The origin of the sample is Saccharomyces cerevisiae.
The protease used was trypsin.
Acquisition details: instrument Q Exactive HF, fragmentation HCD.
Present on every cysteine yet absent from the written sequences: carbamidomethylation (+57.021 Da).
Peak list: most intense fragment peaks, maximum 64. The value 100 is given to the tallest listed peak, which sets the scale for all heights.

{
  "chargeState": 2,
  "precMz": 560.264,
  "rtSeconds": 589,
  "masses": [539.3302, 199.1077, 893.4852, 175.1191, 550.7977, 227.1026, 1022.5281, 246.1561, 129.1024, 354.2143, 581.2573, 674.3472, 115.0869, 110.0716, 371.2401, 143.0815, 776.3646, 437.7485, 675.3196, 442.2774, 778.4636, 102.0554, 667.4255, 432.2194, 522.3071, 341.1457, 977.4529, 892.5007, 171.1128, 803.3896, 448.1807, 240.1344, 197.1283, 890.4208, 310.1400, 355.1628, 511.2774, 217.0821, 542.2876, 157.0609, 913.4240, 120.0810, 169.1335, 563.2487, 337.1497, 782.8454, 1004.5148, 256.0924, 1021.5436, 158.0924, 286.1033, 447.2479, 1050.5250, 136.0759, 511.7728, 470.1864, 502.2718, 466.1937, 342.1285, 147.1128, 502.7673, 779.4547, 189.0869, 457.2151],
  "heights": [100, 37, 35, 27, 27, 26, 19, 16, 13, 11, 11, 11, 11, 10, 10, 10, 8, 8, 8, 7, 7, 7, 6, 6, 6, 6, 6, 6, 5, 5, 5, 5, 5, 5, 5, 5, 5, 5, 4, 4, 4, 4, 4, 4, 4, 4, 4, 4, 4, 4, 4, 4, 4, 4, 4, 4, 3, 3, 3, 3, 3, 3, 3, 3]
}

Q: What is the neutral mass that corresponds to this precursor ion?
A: By the relation M = (m/z − 1.00728) × 2, M is 1118.513 Da.

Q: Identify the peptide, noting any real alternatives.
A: AASSEIEADAR, probability 90%

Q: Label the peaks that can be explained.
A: {"175.12": "y1+", "246.16": "y2+", "432.22": "y4+", "674.35": "y6+", "803.39": "y7+", "890.42": "y8+", "977.45": "y9+", "143.08": "b2+", "158.09": "y1-NH3+", "115.09": "a2+", "102.06": "imm(E)"}

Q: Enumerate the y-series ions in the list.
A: y1, y2, y4, y6, y7, y8 and y9.

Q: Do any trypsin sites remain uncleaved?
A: Missed sites: 0.

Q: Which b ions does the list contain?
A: b2.